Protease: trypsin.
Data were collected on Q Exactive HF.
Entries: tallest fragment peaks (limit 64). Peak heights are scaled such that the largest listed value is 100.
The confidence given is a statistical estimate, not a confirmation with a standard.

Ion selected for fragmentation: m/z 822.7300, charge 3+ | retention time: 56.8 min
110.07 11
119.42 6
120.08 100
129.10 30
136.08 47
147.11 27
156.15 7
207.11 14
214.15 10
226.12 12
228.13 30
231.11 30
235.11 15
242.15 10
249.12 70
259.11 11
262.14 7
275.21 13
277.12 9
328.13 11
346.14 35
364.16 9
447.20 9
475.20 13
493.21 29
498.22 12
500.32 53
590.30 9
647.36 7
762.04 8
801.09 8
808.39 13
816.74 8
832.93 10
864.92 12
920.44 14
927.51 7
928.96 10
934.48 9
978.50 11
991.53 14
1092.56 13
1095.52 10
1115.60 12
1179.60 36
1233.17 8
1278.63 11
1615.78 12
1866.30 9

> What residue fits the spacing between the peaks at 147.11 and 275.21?
They sit 128.10 apart, and that matches lysine (K) (residue mass 128.09).

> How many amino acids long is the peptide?
22 residues.

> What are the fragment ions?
[(147.11, "y(1) +K"), (275.21, "y(2) +K"), (500.32, "y(4) +PQ"), (647.36, "y(5) +M[Oxidation]"), (991.53, "y(9)"), (1092.56, "y(10) +T"), (1179.60, "y(11) +S"), (590.30, "y(11)(2+)"), (1615.78, "y(15)"), (808.39, "y(15)(2+)"), (864.92, "y(16)(2+) +L"), (928.96, "y(17)(2+) +Q"), (978.50, "y(18)(2+) +V"), (1095.52, "y(20)(2+) +SF"), (277.12, "b(2) +EF"), (364.16, "b(3) +S"), (129.10, "y(1)-18"), (242.15, "y(4)-17(2+)"), (1115.60, "y(11)-64"), (832.93, "y(16)-64(2+)"), (259.11, "b(2)-18"), (346.14, "b(3)-18"), (493.21, "b(4)-18"), (920.44, "b(8)-18"), (249.12, "a(2)"), (816.74, "precursor-18(3+)"), (207.11, "internal FS-28"), (226.12, "internal PQ"), (228.13, "internal VQ"), (235.11, "internal FS"), (120.08, "immonium F"), (136.08, "immonium Y")]

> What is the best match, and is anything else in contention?
EFSFVQLSDAYSTGSSLM[Oxidation]PQKK (99%)

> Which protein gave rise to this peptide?
Argininosuccinate lyase (ASL, P04424), residues 267 to 288.

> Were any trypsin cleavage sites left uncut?
Cleavage did not occur after K21; the total is 1.

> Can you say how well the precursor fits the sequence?
The calculated m/z is 822.7334, so the error is -4.2 ppm.